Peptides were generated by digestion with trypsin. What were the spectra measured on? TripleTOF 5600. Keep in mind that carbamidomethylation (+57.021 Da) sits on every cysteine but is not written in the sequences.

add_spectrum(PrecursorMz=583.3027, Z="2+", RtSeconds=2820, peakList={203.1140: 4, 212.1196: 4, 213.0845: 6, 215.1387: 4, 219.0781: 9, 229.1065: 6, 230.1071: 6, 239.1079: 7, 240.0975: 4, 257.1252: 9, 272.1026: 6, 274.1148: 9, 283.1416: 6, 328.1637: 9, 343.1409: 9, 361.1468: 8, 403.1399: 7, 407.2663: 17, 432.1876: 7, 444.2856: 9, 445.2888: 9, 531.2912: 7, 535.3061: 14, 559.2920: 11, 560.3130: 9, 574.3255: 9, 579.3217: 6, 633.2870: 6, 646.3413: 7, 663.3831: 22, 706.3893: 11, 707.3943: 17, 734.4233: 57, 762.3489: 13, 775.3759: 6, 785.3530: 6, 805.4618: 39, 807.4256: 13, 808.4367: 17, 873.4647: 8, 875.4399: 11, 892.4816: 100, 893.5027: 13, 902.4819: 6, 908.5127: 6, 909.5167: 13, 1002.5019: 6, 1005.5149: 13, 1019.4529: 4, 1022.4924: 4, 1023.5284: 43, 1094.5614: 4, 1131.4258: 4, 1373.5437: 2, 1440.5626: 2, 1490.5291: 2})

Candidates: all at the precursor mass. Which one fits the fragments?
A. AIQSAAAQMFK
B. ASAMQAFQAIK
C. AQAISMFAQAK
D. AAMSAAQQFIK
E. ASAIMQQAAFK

Answer: D
The counts of b and y ions that match are 1 for A, 2 for B, 1 for C, 8 for D and 1 for E.

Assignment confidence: near certain
Fragment ions: 892.4816 y_8, 734.4233 y_6, 1023.5284 y_9, 805.4618 y_7, 663.3831 y_5, 407.2663 y_3, 1005.5149 y_9-H2O, 219.0781 int MS, 257.1252 int QQ, 328.1637 int AQQ, 343.1409 b_4-H2O, 432.1876 b_5, 1094.5614 y_10